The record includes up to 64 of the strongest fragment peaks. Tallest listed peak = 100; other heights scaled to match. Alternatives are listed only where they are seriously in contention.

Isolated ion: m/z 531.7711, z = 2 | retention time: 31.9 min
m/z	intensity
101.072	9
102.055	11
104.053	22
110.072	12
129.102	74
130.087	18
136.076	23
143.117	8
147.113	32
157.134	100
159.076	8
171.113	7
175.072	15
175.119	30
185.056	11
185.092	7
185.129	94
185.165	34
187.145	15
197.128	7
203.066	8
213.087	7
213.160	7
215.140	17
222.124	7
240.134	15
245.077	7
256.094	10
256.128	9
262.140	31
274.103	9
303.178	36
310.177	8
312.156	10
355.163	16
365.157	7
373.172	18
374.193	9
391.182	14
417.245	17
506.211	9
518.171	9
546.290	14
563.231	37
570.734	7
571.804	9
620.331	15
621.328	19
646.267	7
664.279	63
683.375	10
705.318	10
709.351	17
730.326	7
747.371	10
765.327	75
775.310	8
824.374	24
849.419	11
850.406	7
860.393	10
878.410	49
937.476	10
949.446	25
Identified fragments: 147.113 y1 | 262.140 y2 | 391.182 y3 | 506.211 y4 | 563.231 y5 | 664.279 y6 | 765.327 y7 | 878.410 y8 | 949.446 y9 | 185.129 b2 | 129.102 y1-H2O | 130.087 y1-NH3 | 373.172 y3-H2O | 646.267 y6-H2O | 860.393 y8-H2O | 157.134 a2 | 159.076 internal TG | 187.145 internal LT-CO | 197.128 internal LT-H2O | 215.140 internal LT | 245.077 internal DE | 256.094 internal TGD-H2O | 274.103 internal TGD | 102.055 Imm-E
Plausible peptides:
1. LALTTGDEDK | 0.99
Mass error: +3.4 ppm; Share of listed intensity explained: 59%; Bonds covered: 9 of 9; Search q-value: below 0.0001; Measured neutral mass: 1061.528 Da; Residues the ladder does not order: none

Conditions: The origin of the sample is Drosophila melanogaster. The protein sample was treated with trypsin for digestion. Precursors were fragmented using HCD; instrument: Q Exactive.